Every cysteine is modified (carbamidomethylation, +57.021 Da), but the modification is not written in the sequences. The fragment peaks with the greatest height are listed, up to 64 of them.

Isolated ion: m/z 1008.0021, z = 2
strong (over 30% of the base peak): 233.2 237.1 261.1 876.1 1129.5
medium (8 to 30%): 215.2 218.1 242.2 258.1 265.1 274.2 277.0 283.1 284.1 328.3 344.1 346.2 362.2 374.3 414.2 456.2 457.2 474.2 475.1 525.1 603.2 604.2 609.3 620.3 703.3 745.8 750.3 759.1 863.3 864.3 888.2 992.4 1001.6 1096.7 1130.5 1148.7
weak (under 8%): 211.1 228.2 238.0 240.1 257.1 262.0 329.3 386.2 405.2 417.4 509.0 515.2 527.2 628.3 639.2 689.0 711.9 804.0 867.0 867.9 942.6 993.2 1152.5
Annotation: 218.1 -> y2 +AK | 346.2 -> y3 +Q | 474.2 -> y4 +Q | 603.2 -> y5 +E | 750.3 -> y6 +F | 863.3 -> y7 +L | 992.4 -> y8 +E | 1129.5 -> y9 +H | 745.8 -> y12++ +ITF | 876.1 -> y14++ +PY | 265.1 -> b2 +TY | 362.2 -> b3 +P | 525.1 -> b4 +Y | 1152.5 -> b9 | 456.2 -> y4-H2O | 457.2 -> y4-NH3 | 867.0 -> y14-H2O++ | 344.1 -> b3-H2O | 620.3 -> b5-H2O | 237.1 -> a2 | 864.3 -> y7 iso1 | 1130.5 -> y9 iso1
Call: TYPYITFHELFEQQAK (99%)
Modified residues: none | Molecular formula: C96H135N21O27 | Theoretical neutral mass: 2013.9836 Da | From protein: Polyketide synthase PksJ (pksJ, P40806) | Location: 1150-1165 | Species: Bacillus subtilis | Observed mass: 2013.990 Da

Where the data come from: This sample is of Bacillus subtilis subsp. subtilis NCIB 3610 = ATCC 6051 = DSM 10 origin. Time-resolved study of metabolic remodeling during pellicle biofilm development in Bacillus subtilis, combining metabolomics, transcriptomics and proteomics. Biofilm cells were sampled at time points from 8 to 32 hours of growth; these runs are proteomic analyses of late biofilm time points. Cell pellets lysed in 6 M guanidine HCl with heating, methanol precipitation, reduction/alkylation (TCEP/CAA) in urea, overnight trypsin digestion, Strata-X desalting; peptides analysed by nanoLC-MS/MS on Orbitrap instruments. Experimental condition: strain: NCIB 3610; material: pellicle biofilm cells; time: 28 h. The peptides result from digestion with trypsin. Precursor fragmentation: HCD. Fragment masses are of low resolution, good to about 0.5 m/z.